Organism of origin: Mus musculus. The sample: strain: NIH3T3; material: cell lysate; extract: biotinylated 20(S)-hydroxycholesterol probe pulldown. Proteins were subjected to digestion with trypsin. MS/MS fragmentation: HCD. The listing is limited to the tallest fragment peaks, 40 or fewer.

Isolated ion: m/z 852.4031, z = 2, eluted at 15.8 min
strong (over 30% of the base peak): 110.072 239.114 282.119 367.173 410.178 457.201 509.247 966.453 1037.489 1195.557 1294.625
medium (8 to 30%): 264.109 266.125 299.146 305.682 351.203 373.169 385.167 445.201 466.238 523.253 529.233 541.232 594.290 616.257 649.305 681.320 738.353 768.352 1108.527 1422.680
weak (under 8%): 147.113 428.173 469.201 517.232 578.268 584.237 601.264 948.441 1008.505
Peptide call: (+43.01)-THQVSAAPTSSAGDGFK
Confidence: 0.90
Modifications: carbamylation on the N-terminus | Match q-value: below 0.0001 | Source protein: Sterol carrier protein 2 (Scp2, P32020) | Position in protein: 416-432 | Measured neutral mass: 1702.792 Da | Order taken from the database: T1-H2, P8-T9, G13-D14, G15-F16
Interpreted peaks:
  110.072 immonium H
  147.113 y1
  264.109 b2-H2O
  266.125 int(HQ)
  282.119 b2
  351.203 y3
  373.169 int(PTSS)
  410.178 b3
  509.247 b4
  523.253 y5
  578.268 b5-H2O
  594.290 y6
  649.305 b6-H2O
  681.320 y7
  738.353 b7
  768.352 y8
  948.441 y10-H2O
  966.453 y10
  1037.489 y11
  1108.527 y12
  1195.557 y13
  1294.625 y14
  1422.680 y15